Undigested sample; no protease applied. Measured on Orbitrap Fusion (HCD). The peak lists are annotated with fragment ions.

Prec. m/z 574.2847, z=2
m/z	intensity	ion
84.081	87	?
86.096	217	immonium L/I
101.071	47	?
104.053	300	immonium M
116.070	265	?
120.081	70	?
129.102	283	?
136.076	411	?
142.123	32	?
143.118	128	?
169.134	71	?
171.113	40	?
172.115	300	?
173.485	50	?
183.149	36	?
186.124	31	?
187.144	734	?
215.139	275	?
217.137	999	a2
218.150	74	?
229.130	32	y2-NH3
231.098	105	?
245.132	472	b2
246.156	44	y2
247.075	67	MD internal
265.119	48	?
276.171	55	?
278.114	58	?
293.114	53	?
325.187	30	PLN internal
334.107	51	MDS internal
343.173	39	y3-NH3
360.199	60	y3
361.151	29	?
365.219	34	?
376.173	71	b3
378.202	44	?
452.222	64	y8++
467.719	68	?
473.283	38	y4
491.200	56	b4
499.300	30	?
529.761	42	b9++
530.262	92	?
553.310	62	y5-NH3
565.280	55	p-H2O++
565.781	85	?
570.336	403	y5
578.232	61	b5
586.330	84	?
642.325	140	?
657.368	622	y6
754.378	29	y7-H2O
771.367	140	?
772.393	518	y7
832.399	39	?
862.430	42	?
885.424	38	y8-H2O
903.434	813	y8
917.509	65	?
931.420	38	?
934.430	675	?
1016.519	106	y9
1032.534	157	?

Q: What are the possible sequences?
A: MLMDSPLNRA (very strong, 99%)
Apparently also in the isolation window: TLYEGGYFKA [z=2] - b2 at 215.139 | y2 at 218.150 | y3 at 365.219 | b3 at 378.202 | y6 at 642.325 | y7 at 771.367 | b8 at 931.420 | y8 at 934.430